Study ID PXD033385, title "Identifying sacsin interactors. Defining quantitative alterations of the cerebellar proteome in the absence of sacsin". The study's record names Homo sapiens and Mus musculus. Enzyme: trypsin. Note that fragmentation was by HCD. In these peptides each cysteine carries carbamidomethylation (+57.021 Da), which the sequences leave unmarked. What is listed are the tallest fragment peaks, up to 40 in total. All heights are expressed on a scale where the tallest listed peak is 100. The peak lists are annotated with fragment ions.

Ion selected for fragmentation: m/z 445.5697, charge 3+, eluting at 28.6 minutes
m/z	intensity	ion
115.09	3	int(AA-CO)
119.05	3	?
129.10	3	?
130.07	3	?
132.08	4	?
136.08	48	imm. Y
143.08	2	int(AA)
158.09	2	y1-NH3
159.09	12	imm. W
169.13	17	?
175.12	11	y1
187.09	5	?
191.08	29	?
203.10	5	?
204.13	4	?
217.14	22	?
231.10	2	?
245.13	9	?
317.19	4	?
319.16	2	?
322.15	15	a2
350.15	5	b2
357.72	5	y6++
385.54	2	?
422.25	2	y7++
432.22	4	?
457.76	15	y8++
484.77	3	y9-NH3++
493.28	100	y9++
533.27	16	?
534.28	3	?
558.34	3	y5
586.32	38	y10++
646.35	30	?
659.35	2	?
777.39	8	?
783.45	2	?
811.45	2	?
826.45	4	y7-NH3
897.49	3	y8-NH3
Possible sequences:
1. YWAAERVQGVR	0.99
Mods: none | Calculated monoisotopic mass: 1333.6891 Da | Precursor mass error: -1.4 ppm | Cleavages seen: 7 of 10 | Protein: Secernin-3 (Scrn3, Q3TMH2) | Position in protein: 172-182 | Organism: Mus musculus
Likely interfering peptide: LMITDAAR, 2+, precursor 445.74. Ions: b2 245.13, y3 317.19, y4 432.22, y5 533.27, y6 646.35, y7 777.39